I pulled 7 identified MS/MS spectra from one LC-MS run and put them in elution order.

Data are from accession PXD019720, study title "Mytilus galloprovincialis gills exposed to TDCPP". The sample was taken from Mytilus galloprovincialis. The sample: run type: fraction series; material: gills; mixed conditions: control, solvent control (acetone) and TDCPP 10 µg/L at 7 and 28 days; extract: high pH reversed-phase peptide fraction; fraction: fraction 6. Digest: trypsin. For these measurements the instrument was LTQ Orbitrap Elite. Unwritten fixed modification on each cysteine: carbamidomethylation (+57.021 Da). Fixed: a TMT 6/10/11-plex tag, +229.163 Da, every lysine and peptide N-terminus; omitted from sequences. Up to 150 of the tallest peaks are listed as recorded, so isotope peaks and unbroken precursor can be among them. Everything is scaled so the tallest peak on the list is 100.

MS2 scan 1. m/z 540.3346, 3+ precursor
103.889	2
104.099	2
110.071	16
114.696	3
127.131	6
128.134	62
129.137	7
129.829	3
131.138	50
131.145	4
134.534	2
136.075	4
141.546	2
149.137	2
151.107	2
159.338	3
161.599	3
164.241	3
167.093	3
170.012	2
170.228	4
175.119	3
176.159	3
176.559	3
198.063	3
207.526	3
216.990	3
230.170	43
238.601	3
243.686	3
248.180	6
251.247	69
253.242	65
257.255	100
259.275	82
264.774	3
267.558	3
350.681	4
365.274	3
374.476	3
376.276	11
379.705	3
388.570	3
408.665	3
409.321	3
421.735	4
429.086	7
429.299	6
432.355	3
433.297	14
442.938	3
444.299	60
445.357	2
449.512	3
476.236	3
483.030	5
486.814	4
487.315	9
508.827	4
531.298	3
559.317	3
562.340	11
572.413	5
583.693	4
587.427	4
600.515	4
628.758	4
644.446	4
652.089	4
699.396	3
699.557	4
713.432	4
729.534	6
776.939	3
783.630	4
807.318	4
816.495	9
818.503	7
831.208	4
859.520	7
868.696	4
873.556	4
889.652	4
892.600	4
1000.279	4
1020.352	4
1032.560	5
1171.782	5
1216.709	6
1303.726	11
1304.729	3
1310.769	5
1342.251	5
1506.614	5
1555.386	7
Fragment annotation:
376.276 y1
433.297 y2
562.340 y3
699.396 y4
1032.560 y7
587.427 b1
644.446 b2
729.534 a3
110.071 immonium H
136.075 immonium Y
230.170 cleaved tag
127.131 tag reporter
128.134 tag reporter
129.137 tag reporter
131.138 tag reporter
131.145 tag reporter
Putative IDs:
- KGIYHEGK [90%]
Modified residues: only the fixed ones
Bond coverage: 6 of 7
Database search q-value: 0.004
Observed mass: 1617.982 Da
Order taken from the database: I3-Y4

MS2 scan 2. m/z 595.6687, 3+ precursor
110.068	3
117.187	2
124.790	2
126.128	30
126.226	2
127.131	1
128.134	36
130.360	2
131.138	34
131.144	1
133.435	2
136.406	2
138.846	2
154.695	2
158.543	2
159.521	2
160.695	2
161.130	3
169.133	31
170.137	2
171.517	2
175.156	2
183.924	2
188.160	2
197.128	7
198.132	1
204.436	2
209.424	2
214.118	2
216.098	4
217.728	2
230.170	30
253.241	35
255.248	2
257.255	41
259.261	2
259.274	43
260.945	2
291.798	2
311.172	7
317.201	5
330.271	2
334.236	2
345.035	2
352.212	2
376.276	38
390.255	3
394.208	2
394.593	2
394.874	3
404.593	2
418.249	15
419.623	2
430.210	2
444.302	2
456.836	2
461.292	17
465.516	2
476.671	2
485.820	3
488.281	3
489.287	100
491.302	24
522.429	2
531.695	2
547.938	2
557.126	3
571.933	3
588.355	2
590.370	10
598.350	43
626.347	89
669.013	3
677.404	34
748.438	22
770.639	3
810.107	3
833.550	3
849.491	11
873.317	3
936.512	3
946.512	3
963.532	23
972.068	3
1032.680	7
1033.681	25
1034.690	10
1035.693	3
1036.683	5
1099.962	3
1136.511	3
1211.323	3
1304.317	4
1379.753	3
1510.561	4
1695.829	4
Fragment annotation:
376.276 y1
491.302 y2
590.370 y3
677.404 y4
748.438 y5
849.491 y6
963.532 y7
317.201 b1
418.249 b2
489.287 b3
626.347 b4
936.512 b7
946.512 y7-NH3
390.255 a2
461.292 a3
598.350 a4
169.133 PV-CO internal
197.128 PV internal
214.118 VN internal
216.098 NT internal
311.172 PVN internal
230.170 cleaved tag
126.128 tag reporter
127.131 tag reporter
128.134 tag reporter
131.138 tag reporter
131.144 tag reporter
170.137 PV-CO internal isotope
198.132 PV internal isotope
Putative IDs:
- STAHPVNTASVDK [99%]
Modified residues: only the fixed ones
Bond coverage: 11 of 12
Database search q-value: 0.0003
Observed mass: 1783.984 Da
Order taken from the database: P5-V6

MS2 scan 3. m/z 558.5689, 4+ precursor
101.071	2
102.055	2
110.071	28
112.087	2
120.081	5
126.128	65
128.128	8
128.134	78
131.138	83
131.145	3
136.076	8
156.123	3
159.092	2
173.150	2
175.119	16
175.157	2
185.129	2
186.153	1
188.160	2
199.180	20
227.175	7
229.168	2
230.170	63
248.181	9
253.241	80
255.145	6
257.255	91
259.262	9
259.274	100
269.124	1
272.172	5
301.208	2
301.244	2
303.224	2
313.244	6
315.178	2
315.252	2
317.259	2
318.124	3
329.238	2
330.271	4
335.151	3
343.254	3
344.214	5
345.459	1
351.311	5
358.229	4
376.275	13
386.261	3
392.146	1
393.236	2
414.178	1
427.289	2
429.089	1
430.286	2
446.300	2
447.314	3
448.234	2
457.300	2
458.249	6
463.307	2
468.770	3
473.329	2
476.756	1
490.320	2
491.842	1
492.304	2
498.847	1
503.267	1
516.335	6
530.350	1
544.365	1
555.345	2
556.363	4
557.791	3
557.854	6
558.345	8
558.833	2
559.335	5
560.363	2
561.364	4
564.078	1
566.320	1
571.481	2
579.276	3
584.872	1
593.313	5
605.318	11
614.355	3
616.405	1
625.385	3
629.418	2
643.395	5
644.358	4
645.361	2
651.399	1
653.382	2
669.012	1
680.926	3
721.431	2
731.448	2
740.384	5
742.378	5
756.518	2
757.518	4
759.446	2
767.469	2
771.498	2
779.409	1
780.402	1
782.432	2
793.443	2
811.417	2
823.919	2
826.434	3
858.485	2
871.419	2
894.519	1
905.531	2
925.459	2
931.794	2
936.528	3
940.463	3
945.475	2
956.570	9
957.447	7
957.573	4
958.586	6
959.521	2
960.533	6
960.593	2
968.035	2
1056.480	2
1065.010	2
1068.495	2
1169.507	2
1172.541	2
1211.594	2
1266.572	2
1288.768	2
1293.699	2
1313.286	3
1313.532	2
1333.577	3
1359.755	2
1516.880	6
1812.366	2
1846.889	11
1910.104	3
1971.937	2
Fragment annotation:
175.119 y1
272.172 y2
458.249 y3
605.318 y4
742.378 y5
871.419 y6
1172.541 y9
616.405 b5²⁺
680.926 b6²⁺
255.145 y2-NH3
102.055 immonium E
110.071 immonium H
112.087 immonium R-NH3
120.081 immonium F
159.092 immonium W
230.170 cleaved tag
126.128 tag reporter
128.128 tag reporter
128.134 tag reporter
131.138 tag reporter
131.145 tag reporter
Putative IDs:
- KKDATEEHFWPR [90%]
Modified residues: only the fixed ones
Bond coverage: 8 of 11
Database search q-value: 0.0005
Observed mass: 2230.246 Da
Order taken from the database: K1-D3, A4-T5

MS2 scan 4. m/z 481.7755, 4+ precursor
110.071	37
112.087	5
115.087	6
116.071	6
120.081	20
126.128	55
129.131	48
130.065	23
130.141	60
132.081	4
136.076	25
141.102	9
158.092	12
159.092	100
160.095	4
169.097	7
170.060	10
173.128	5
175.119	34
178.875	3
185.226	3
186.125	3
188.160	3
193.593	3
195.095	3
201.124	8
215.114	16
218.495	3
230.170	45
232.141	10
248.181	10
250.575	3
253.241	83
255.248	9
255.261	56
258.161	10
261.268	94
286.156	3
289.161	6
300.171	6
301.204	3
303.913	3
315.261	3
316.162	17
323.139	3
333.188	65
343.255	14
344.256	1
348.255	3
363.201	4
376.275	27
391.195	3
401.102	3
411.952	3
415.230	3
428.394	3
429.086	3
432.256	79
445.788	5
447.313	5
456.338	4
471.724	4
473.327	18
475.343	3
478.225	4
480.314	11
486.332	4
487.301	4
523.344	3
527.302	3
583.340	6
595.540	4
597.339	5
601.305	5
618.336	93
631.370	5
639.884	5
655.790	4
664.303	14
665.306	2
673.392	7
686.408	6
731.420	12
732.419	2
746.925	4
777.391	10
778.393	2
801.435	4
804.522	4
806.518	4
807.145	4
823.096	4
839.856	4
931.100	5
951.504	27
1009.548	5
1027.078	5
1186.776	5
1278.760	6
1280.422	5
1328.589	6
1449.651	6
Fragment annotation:
175.119 y1
232.141 y2
333.188 y3
432.256 y4
618.336 y5
731.420 y6
951.504 y8
487.301 b4²⁺
597.339 b6²⁺
746.925 b8²⁺
158.092 y1-NH3
215.114 y2-NH3
316.162 y3-NH3
415.230 y4-NH3
601.305 y5-NH3
173.128 VT-CO internal
201.124 VT internal
258.161 WV-CO internal
286.156 WV internal
300.171 IW internal
112.087 immonium R-NH3
136.076 immonium Y
159.092 immonium W
230.170 cleaved tag
126.128 tag reporter
129.131 tag reporter
130.141 tag reporter
160.095 immonium W isotope
732.419 y6 isotope
Putative IDs:
- RDKDGYIWVTGR [99%]
Modified residues: only the fixed ones
Bond coverage: 7 of 11
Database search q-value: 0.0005
Observed mass: 1923.073 Da
Order taken from the database: R1-D4, G5-Y6

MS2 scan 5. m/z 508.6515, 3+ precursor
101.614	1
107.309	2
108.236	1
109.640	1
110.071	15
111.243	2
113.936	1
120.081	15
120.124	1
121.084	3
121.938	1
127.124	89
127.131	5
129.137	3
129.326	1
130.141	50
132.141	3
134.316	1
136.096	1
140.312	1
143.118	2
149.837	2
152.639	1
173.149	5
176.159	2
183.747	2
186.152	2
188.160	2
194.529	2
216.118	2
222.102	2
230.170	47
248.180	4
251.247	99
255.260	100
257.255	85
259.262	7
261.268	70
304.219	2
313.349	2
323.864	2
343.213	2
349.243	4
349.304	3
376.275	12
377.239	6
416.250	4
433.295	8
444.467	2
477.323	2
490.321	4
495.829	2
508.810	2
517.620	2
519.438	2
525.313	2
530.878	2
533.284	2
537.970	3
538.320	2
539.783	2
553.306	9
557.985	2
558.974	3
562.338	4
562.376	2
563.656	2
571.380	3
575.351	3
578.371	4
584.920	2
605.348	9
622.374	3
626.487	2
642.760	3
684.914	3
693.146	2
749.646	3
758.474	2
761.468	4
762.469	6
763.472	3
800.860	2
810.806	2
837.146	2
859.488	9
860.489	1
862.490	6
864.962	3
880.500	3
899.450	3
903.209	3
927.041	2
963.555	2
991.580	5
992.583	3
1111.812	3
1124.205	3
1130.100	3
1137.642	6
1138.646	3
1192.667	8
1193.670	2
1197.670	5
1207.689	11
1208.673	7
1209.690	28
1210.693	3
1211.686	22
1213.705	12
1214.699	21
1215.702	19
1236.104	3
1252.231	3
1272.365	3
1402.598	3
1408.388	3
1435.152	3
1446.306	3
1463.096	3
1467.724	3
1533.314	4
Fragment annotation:
376.275 y1
433.295 y2
562.338 y3
377.239 b1
490.321 b2
605.348 b3
349.243 a1
762.469 precursor²⁺
120.081 immonium F
230.170 cleaved tag
127.124 tag reporter
127.131 tag reporter
129.137 tag reporter
130.141 tag reporter
121.084 immonium F isotope
Putative IDs:
- FLDKEGK [90%]
Modified residues: only the fixed ones
Bond coverage: 6 of 6
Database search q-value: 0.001
Observed mass: 1522.933 Da
Order taken from the database: none

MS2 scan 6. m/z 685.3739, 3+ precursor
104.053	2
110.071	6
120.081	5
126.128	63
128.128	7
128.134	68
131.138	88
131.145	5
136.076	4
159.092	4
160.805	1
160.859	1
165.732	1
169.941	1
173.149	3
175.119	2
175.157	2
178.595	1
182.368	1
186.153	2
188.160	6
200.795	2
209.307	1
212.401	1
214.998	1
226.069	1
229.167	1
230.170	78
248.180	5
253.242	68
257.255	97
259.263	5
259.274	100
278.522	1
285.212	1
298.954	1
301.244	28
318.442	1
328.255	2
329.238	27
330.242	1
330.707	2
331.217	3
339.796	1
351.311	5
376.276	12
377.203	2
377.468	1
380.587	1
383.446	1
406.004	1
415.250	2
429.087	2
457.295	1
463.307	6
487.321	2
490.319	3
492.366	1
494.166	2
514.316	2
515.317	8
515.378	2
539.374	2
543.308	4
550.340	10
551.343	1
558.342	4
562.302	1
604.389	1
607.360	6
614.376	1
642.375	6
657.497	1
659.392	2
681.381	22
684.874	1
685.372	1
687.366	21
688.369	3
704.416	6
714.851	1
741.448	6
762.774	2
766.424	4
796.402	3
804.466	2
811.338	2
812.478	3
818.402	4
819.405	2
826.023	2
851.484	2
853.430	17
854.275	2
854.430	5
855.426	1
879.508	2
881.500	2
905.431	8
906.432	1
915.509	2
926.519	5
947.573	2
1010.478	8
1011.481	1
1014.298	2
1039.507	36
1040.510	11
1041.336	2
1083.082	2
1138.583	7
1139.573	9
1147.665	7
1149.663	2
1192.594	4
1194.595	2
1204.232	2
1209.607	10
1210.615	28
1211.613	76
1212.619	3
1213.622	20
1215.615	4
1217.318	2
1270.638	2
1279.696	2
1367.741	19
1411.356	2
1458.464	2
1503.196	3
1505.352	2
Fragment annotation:
376.276 y1
463.307 y2
550.340 y3
607.360 y4
704.416 y5
851.484 y6
415.250 b2
543.308 b3
642.375 b4
741.448 b5
812.478 b6
926.519 b7
515.317 a3
685.372 precursor³⁺
120.081 immonium F
136.076 immonium Y
230.170 cleaved tag
126.128 tag reporter
128.128 tag reporter
128.134 tag reporter
131.138 tag reporter
131.145 tag reporter
551.343 y3 isotope
Putative IDs:
- GQQVVANYNFPGSSK [90%]
Modified residues: only the fixed ones
Bond coverage: 12 of 14
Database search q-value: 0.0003
Observed mass: 2053.100 Da
Order taken from the database: G1-Q2, Y8-N9
Likely also present: VWGDMSSK, charge 2, m/z 684.37; its peaks: y4 681.381, b4 687.366, y5 796.402, b5 818.402, y6 853.430, y7 1039.507

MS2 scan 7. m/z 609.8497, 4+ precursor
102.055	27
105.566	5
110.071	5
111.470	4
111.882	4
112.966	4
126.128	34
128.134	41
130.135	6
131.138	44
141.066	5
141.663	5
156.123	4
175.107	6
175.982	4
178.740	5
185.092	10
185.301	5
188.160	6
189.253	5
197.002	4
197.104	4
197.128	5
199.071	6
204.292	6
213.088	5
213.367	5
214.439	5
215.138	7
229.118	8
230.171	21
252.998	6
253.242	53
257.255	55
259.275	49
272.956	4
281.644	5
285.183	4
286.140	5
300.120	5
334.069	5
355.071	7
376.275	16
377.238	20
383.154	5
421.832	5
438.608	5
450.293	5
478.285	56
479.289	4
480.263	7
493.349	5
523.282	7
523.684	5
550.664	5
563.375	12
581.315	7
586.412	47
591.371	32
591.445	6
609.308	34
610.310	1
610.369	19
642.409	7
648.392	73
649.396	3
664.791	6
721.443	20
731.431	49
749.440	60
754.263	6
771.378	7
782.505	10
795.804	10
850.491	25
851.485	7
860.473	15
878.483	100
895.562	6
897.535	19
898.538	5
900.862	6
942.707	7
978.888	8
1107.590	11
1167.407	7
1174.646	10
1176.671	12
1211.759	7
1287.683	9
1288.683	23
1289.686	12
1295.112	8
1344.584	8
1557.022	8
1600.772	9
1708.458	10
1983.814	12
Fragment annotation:
376.275 y1
586.412 y3
377.238 b1
478.285 b2
591.371 b3
648.392 b4
749.440 b5
878.483 b6
782.505 y5-NH3
897.535 y6-NH3
731.431 b5-H2O
860.473 b6-H2O
450.293 a2
563.375 a3
721.443 a5
850.491 a6
197.128 TL-H2O internal
215.138 TL internal
229.118 ID internal
286.140 LDG internal
102.055 immonium E
230.171 cleaved tag
126.128 tag reporter
128.134 tag reporter
130.135 tag reporter
131.138 tag reporter
479.289 b2 isotope
649.396 b4 isotope
898.538 y6-NH3 isotope
Putative IDs:
- FTLGTEIDTTTLDGRPLK [90%]
Modified residues: only the fixed ones
Bond coverage: 8 of 17
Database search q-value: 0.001
Observed mass: 2435.370 Da
Order taken from the database: I7-R15, P16-L17